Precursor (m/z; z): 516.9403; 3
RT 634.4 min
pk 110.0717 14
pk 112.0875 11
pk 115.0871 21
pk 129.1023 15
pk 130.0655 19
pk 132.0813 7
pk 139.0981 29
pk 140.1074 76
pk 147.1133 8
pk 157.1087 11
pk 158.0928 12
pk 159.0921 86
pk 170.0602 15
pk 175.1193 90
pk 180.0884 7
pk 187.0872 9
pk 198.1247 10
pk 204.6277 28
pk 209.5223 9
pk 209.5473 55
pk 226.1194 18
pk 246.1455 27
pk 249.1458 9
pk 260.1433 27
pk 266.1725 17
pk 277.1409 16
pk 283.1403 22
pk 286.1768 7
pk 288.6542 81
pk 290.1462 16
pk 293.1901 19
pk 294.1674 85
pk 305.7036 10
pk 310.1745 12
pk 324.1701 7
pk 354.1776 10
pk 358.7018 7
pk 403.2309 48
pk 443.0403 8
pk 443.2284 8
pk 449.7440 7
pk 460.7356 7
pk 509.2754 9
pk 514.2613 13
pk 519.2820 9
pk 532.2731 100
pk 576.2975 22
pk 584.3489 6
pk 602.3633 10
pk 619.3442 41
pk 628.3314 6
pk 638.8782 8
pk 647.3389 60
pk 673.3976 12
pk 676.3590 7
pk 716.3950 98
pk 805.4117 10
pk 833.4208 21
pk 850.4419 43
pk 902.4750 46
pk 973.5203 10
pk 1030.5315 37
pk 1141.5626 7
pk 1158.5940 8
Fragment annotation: 175.1193 y1 +R; 290.1462 y2 +D; 403.2309 y3 +L; 532.2731 y4 +E; 716.3950 y5 +K[Propionyl]; 358.7018 y5^2+; 902.4750 y6 +W; 973.5203 y7 +A; 1030.5315 y8 +G; 1158.5940 y9 +Q; 628.3314 y10^2+ +P; 294.1674 b2 +RH; 519.2820 b4 +PQ; 260.1433 b4^2+; 576.2975 b5 +G; 288.6542 b5^2+; 647.3389 b6 +A; 324.1701 b6^2+; 833.4208 b7 +W; 509.2754 b8^2+ +K[Propionyl]; 157.1087 y1-H2O; 158.0928 y1-NH3; 514.2613 y4-H2O; 443.2284 y6-NH3^2+; 1141.5626 y9-NH3; 277.1409 b2-NH3; 266.1725 a2; 619.3442 a6; 198.1247 internal PQ-CO; 226.1194 internal PQ; 283.1403 internal PQG; 354.1776 internal PQGA; 110.0717 Imm-H; 112.0875 Imm-R-NH3; 159.0921 Imm-W
Candidate: RHPQGAWK[Propionyl]ELDR
Probability correct: 90%
Modifications: propionylation on K8
Chemical formula: C68H105N23O19
Explained intensity: 68%
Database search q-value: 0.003
Measured neutral mass: 1547.799 Da
Order not shown by the fragments: R1-H2

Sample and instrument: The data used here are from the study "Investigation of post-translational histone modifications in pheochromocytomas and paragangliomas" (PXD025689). The biological source of the sample is Homo sapiens. Experimental condition: extract: histone enrichment, propionylation and phenyl isocyanate derivatisation. Proteolysis: trypsin. The experiment used Q Exactive HF as its mass spectrometer.